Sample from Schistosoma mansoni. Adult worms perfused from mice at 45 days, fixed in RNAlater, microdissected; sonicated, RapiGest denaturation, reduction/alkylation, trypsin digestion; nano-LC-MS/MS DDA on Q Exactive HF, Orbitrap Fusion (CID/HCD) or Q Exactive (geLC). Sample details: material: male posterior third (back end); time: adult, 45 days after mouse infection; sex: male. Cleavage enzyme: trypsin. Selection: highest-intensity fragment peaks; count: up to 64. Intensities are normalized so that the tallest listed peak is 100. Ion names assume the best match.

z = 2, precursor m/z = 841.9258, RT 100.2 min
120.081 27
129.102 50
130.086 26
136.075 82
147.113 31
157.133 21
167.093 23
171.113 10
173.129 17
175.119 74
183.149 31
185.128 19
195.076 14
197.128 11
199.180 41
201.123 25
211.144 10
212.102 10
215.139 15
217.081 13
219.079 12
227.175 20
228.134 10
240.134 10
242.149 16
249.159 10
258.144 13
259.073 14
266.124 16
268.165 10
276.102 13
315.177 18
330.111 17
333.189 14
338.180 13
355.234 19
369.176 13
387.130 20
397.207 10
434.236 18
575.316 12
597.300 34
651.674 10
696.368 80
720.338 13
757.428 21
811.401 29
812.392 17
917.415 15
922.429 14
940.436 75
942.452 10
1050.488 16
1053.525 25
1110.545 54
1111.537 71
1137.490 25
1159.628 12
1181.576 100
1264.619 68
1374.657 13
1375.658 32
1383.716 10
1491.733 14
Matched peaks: y1 +R at 175.119, y3 +SA at 333.189, y4 +T at 434.236, y5 +Y at 597.300, y6 +V at 696.368, y7 +D at 811.401, y8 +E at 940.436, y9 +I at 1053.525, y10 +G at 1110.545, y11 +A at 1181.576, b2 +LL at 227.175, b3 +Q at 355.234, y3-H2O at 315.177, y8-H2O at 922.429, y12-CH4SO at 1264.619, a2 at 199.180, internal-GI at 171.113, internal-M[Oxidation]A at 219.079, internal-LQ at 242.149, internal-QM[Oxidation] at 276.102, immonium Y at 136.075
Candidate sequences:
1. LLQM[Oxidation]AGIEDVYTSAR | 99%
PTMs: oxidation on M4
Calculated monoisotopic mass: 1681.8345 Da
Precursor mass error: +1.5 ppm
Explained intensity: 51%
Bonds covered: 12 of 14
Organism: Schistosoma mansoni
Stretches of unproven order: S13-A14